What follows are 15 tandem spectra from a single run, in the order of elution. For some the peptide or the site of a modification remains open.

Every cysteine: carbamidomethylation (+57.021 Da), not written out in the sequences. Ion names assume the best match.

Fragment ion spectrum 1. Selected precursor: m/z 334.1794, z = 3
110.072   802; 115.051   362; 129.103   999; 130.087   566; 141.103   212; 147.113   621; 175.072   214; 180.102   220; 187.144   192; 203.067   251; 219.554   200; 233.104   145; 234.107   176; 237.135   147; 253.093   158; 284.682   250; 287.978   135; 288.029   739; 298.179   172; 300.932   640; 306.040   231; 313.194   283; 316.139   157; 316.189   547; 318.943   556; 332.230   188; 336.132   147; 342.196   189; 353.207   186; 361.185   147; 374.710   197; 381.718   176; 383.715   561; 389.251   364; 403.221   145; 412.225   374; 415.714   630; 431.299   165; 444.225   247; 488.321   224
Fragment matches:
immonium H: 110.07
y1-H2O: 129.10
y1-NH3: 130.09
y1: 147.11
y4++: 313.19
y2: 389.25
y6-CH4SO++: 412.23
y6++: 444.23
y3: 488.32
Suggested sequence: IM(+15.99)DHVK(+114.04)K, probability 99%

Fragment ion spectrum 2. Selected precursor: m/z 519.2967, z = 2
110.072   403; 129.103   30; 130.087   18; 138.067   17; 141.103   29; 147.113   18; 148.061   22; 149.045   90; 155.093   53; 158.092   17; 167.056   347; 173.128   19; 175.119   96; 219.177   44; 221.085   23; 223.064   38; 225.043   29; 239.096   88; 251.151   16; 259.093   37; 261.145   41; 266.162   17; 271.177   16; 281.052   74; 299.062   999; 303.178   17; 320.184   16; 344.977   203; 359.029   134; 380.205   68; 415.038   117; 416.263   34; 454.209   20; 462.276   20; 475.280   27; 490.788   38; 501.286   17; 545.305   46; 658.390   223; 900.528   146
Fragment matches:
immonium H: 110.07
y1-NH3: 158.09
y1: 175.12
y2-NH3: 271.18
b2: 380.21
y3: 416.26
b3-H2O: 475.28
y4: 545.31
y5: 658.39
y6: 900.53
Suggested sequence: HK(+114.04)LEQLR, probability 99%

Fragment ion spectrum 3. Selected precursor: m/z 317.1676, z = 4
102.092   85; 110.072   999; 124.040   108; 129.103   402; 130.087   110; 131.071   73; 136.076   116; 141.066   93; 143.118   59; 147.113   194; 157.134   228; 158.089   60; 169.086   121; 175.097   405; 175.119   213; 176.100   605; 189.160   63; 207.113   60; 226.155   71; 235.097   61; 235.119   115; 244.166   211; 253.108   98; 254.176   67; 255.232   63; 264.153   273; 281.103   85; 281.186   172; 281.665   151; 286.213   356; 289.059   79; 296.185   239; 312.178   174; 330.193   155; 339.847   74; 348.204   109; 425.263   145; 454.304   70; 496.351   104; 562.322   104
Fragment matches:
immonium H: 110.07
a2: 157.13
y1: 175.12
y4++: 281.67
y2: 312.18
y3: 425.26
y4: 562.32
Suggested sequence: ALGM(+15.99)DTVHIHR, probability 90%

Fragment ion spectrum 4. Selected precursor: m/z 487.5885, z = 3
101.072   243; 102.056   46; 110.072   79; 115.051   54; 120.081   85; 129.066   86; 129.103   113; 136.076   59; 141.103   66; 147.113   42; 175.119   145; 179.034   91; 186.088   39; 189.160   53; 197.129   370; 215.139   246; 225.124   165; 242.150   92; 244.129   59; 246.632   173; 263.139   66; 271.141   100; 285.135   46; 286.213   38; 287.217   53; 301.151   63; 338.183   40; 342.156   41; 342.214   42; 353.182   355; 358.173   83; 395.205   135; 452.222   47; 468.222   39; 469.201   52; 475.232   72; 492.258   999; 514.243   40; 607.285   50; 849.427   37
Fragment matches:
immonium Q: 101.07
a1: 102.06
immonium Y: 136.08
y1: 175.12
a2: 215.14
b2-H2O: 225.12
internal IQ: 242.15
y4++: 246.63
y2: 338.18
b3-H2O: 353.18
internal K(+114.04)D: 358.17
y3: 395.21
y4-NH3: 475.23
y4: 492.26
y5: 607.29
y6: 849.43
Suggested sequence: EIQLQK(+114.04)DPGYR, probability 99%

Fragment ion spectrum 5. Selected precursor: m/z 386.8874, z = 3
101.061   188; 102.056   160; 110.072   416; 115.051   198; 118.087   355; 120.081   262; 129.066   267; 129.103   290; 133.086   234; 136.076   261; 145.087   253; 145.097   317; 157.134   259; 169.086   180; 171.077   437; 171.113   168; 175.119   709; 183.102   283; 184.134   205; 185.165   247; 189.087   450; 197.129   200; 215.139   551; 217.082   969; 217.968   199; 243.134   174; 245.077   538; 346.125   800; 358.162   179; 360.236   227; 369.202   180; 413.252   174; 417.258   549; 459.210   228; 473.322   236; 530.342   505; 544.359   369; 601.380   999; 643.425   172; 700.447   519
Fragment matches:
immonium E: 102.06
internal VA: 171.11
y1: 175.12
a2: 189.09
internal EI-CO: 215.14
b2: 217.08
internal EI: 243.13
internal DE: 245.08
b3: 346.13
internal DEI: 358.16
y2: 417.26
b4: 459.21
y3: 530.34
y4: 601.38
y5: 700.45
Suggested sequence: TDEIVALK(+114.04)R, probability 99%

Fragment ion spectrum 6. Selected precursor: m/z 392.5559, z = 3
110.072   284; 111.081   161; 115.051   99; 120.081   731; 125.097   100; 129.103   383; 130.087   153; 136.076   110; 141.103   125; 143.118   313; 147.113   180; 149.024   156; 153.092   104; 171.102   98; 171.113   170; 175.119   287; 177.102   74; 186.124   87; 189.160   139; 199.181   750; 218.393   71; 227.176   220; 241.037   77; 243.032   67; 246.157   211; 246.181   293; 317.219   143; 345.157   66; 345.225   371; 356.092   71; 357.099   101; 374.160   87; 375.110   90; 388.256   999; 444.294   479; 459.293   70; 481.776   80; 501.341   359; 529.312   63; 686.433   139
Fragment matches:
immonium F: 120.08
a2: 143.12
b2: 171.11
y1: 175.12
y2: 246.16
y3: 345.23
y4: 444.29
y5: 686.43
Suggested sequence: VADGFK(+114.04)VVAR, probability 99%

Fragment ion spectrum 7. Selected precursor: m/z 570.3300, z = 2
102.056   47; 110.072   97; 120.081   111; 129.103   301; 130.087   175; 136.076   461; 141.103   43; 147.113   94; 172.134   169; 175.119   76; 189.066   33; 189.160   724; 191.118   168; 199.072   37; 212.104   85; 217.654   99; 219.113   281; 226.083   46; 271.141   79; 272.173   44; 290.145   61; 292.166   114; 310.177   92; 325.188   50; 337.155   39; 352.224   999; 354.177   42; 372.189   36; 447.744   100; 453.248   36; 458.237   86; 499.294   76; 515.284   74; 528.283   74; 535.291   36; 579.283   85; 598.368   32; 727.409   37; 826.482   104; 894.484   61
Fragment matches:
immonium E: 102.06
y1: 175.12
y2: 272.17
y4: 499.29
y5: 598.37
y6: 727.41
y7: 826.48
Suggested sequence: AK(+114.04)VEVNIPR, probability 90%

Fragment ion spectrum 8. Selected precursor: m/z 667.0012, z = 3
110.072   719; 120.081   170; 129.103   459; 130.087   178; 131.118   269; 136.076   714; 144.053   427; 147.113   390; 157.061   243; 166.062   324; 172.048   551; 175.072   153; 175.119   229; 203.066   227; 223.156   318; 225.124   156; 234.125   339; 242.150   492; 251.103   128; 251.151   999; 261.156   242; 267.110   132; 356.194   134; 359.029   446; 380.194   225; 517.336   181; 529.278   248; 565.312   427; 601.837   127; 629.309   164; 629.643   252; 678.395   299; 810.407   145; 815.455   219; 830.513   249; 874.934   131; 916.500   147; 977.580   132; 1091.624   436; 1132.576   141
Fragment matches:
immonium H: 110.07
immonium Y: 136.08
y1: 175.12
a2: 223.16
b2: 251.15
b3: 380.19
y4: 565.31
y16+++: 629.31
y16+++ iso1: 629.64
y5: 678.40
y14++: 810.41
y6: 815.46
y15++: 874.93
y7: 916.50
y9: 1132.58
Suggested sequence: LHETVDATSETHIYQVR, probability 99%

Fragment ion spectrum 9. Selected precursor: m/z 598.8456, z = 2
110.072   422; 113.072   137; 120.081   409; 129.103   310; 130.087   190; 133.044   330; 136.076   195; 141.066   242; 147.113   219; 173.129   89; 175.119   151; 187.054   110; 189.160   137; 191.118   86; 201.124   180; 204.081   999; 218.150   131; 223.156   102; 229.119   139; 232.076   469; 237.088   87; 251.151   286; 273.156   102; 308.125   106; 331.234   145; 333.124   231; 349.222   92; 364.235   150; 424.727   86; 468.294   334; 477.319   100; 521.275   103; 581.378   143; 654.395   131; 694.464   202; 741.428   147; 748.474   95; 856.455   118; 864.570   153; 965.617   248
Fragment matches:
immonium H: 110.07
y1-H2O: 129.10
y1-NH3: 130.09
a1: 133.04
y1: 147.11
y2-NH3: 201.12
a2: 204.08
y2: 218.15
internal IH-CO: 223.16
b2: 232.08
internal IH: 251.15
y3: 331.23
b3: 333.12
internal LIH: 364.24
b8-H2O++: 424.73
y4: 468.29
internal ILIH: 477.32
y5: 581.38
y6: 694.46
y8: 864.57
y9: 965.62
Suggested sequence: CATGILIHLAK, probability 99%

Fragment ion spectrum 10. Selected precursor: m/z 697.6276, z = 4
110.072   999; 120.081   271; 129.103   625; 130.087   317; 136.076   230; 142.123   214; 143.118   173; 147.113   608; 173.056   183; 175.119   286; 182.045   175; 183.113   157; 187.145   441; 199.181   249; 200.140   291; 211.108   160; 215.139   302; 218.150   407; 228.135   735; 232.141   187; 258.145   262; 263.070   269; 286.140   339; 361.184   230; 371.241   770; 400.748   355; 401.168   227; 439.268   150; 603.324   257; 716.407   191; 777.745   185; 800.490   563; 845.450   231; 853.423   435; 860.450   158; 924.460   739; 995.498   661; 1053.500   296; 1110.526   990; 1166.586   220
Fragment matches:
immonium H: 110.07
y1-H2O: 129.10
y1-NH3: 130.09
y1: 147.11
a2: 187.15
y2-H2O: 200.14
b2: 215.14
y2: 218.15
y8++: 400.75
b3-H2O: 439.27
y21+++: 777.75
y8: 800.49
y15++: 860.45
Suggested sequence: LTK(+114.04)DGNVLLHEM(+15.99)QIQHPTASLIAK, probability 90%

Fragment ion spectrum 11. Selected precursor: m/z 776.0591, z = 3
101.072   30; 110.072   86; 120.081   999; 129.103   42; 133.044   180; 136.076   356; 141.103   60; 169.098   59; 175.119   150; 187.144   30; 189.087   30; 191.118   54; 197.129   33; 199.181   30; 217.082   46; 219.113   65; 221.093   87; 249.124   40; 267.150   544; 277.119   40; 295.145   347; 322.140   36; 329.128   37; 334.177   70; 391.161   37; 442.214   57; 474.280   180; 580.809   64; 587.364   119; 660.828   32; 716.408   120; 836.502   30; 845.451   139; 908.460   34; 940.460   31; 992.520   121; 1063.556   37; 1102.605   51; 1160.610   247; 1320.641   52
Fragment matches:
immonium H: 110.07
immonium C(cam): 133.04
immonium Y: 136.08
y1: 175.12
b2: 221.09
b3: 334.18
y7: 836.50
y15-CH4SO++: 908.46
y15++: 940.46
y9: 1102.61
Suggested sequence: YGIICM(+15.99)EDLIHEIYTVGKR, probability 90%

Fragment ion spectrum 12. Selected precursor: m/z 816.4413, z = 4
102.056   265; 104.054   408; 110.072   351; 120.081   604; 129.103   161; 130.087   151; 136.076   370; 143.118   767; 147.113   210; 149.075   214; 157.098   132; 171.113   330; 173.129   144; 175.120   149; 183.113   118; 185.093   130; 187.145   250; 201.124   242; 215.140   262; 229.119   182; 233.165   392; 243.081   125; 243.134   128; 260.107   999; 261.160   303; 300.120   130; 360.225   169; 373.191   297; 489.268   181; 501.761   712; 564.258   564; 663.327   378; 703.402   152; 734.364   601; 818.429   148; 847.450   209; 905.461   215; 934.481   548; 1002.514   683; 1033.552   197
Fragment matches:
immonium E: 102.06
immonium M: 104.05
immonium F: 120.08
y1-H2O: 129.10
y1-NH3: 130.09
y1: 147.11
internal PSD: 300.12
y3: 360.23
internal MQI: 373.19
y4: 489.27
y9++: 501.76
y6: 703.40
y7: 818.43
y8: 905.46
y9: 1002.51
Suggested sequence: GGMQIFVKTLTGK(+114.04)TITLEVEPSDTIENVK, probability 50%; GGMQIFVK(+114.04)TLTGKTITLEVEPSDTIENVK, probability 40%
Looks chimeric with: FIECYIAEQNM(+15.99)VSIAVGCATR, 3+, precursor 816.72. Ions: y1 175.12, b2 261.16, y5 564.26, y6 663.33, y7 734.36, y8 847.45, y9 934.48, y10 1033.55

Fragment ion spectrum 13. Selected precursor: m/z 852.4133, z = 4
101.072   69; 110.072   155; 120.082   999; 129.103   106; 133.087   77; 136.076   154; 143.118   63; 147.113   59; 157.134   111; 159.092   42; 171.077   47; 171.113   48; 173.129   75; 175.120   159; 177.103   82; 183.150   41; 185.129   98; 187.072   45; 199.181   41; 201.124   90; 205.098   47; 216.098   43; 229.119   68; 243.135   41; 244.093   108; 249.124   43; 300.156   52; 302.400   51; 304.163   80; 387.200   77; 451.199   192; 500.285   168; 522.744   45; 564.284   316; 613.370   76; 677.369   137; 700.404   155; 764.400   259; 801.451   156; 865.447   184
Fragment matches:
immonium Q: 101.07
immonium H: 110.07
immonium F: 120.08
internal GL-CO: 143.12
a2: 157.13
internal GL: 171.11
internal SL-CO: 173.13
y1: 175.12
internal GF-CO: 177.10
b2: 185.13
internal AD: 187.07
internal SL: 201.12
internal GF: 205.10
internal GGT: 216.10
internal DQ: 244.09
internal FT: 249.12
b3: 300.16
y2: 304.16
y3-CH4SO: 387.20
y3: 451.20
y4-CH4SO: 500.29
y4: 564.28
y5-CH4SO: 613.37
y5: 677.37
y6-CH4SO: 700.40
y6: 764.40
y7-CH4SO: 801.45
y7: 865.45
Suggested sequence: LADQCTGLQGFLVFHSFGGGTGSGFTSLLM(+15.99)ER, probability 90%

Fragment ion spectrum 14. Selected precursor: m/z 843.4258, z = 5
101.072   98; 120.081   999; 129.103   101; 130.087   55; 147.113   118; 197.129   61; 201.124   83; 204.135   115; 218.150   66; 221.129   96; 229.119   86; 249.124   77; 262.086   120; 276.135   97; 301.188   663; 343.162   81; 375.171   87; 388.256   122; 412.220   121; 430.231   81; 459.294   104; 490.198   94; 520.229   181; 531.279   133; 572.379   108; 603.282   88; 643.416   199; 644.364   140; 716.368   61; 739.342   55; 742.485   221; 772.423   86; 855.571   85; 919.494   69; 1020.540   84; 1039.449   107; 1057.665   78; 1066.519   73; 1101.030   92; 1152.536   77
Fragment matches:
immonium Q: 101.07
immonium F: 120.08
y1-H2O: 129.10
y1-NH3: 130.09
y1: 147.11
a2: 201.12
y2: 204.14
internal TF-CO: 221.13
b2: 229.12
internal TF: 249.12
internal NM(+15.99): 262.09
internal FQ: 276.14
y3: 301.19
b3: 343.16
internal NM(+15.99)I: 375.17
y4-H2O: 412.22
y4: 430.23
b4: 490.20
y5: 531.28
b5: 603.28
y6: 644.36
b6: 716.37
y7: 772.42
y8: 919.49
y9: 1020.54
Suggested sequence: VENM(+15.99)IIPAQGHFGISAATGGLADDHDVLSFLTFQLTEPGK, probability 90%

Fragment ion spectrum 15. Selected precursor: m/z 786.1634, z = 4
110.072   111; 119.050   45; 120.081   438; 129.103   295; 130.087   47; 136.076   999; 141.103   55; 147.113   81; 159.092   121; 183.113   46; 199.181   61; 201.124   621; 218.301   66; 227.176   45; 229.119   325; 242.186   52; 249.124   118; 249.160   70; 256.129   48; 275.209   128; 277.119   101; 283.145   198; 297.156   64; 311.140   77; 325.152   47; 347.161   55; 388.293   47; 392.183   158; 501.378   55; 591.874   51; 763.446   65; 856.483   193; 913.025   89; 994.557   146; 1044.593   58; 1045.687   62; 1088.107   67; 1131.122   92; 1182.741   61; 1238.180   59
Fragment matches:
immonium H: 110.07
immonium F: 120.08
y1-H2O: 129.10
y1-NH3: 130.09
immonium Y: 136.08
y1: 147.11
immonium W: 159.09
internal IL-CO: 199.18
a2: 201.12
internal IL: 227.18
b2: 229.12
internal IK: 242.19
internal FE-CO: 249.12
y2: 275.21
internal FE: 277.12
internal YF-CO: 283.15
internal YF: 311.14
y3: 388.29
b3: 392.18
y4: 501.38
y11++: 591.87
y14++: 763.45
y15++: 856.48
y16++: 913.03
y17++: 994.56
y10: 1045.69
y20++: 1131.12
y11: 1182.74
Suggested sequence: DLYFEGGVSSVYLWDLDHGFAGVILIKK, probability 90%

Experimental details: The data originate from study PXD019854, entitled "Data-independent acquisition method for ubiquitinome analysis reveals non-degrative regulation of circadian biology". Sample from Homo sapiens. The sample: strain: U2OS; material: cells; treatment: MG132 (proteasome inhibitor); dose: 10 µM; time: 4 h; medium: DMEM with 10% fetal bovine serum; extract: diGly (K-ε-GG) antibody enrichment; fraction: pool P1. Cleaved with trypsin. The spectra come from Q Exactive, and fragmentation was by HCD.